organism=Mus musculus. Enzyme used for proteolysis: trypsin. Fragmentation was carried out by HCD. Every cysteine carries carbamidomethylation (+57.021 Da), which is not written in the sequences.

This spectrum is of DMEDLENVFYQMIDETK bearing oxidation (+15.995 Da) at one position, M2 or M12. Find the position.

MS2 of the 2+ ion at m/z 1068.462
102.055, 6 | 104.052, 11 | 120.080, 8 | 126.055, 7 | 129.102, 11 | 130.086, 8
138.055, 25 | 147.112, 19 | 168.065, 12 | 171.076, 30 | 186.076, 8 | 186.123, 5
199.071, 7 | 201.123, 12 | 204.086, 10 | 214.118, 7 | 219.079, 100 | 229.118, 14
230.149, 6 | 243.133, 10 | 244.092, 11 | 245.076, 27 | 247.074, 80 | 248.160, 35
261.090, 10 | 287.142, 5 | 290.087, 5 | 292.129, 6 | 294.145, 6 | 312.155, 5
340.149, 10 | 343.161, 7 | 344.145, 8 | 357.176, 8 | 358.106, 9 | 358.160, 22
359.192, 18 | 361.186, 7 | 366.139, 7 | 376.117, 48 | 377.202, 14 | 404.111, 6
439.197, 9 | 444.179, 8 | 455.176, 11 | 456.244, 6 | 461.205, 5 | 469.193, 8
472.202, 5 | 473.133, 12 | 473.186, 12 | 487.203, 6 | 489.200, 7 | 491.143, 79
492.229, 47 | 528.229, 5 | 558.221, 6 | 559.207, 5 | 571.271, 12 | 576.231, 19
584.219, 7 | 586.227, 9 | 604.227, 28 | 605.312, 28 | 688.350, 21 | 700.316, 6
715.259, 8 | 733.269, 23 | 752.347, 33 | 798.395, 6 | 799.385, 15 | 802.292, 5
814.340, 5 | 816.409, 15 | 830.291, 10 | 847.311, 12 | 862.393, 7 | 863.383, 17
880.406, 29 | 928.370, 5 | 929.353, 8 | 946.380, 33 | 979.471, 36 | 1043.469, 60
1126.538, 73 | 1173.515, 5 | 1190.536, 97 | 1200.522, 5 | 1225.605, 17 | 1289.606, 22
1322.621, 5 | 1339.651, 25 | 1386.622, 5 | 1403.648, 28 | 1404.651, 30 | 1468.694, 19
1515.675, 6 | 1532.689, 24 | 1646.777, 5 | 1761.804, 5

Putting the modification on M12 matches b2 at 247.074, b4 at 491.143 and y9 at 1190.536; putting it on M2 does not. The peptide is DMEDLENVFYQM(+15.99)IDETK, with the modification on M12.

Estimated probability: 0.99
Identified fragments:
mz,ion
147.112,y1
248.160,y2
377.202,y3
492.229,y4
605.312,y5
752.347,y6
880.406,y7
1043.469,y8
1190.536,y9
1289.606,y10
1403.648,y11
1532.689,y12
247.074,b2
376.117,b3
491.143,b4
604.227,b5
733.269,b6
847.311,b7
946.380,b8
129.102,y1-H2O
130.086,y1-NH3
230.149,y2-H2O
359.192,y3-H2O
688.350,y6-CH4SO
816.409,y7-CH4SO
862.393,y7-H2O
863.383,y7-NH3
979.471,y8-CH4SO
1126.538,y9-CH4SO
1173.515,y9-NH3
1225.605,y10-CH4SO
1339.651,y11-CH4SO
1386.622,y11-NH3
1468.694,y12-CH4SO
1515.675,y12-NH3
358.106,b3-H2O
473.133,b4-H2O
715.259,b6-H2O
830.291,b7-NH3
928.370,b8-H2O
929.353,b8-NH3
219.079,a2
576.231,a5
186.123,internal NV-CO
201.123,internal DL-CO
214.118,internal NV
229.118,internal DL
243.133,internal LE
244.092,internal EN
245.076,internal ED
261.090,internal ME
292.129,internal YQ
340.149,internal EDL-H2O
343.161,internal ENV
357.176,internal LEN
358.160,internal EDL
361.186,internal NVF
439.197,internal FYQ
456.244,internal LENV
472.202,internal DLEN
487.203,internal EDLE
489.200,internal MEDL
586.227,internal FYQM(+15.99)
102.055,E immonium
104.052,M immonium
120.080,F immonium
1404.651,y11 M+1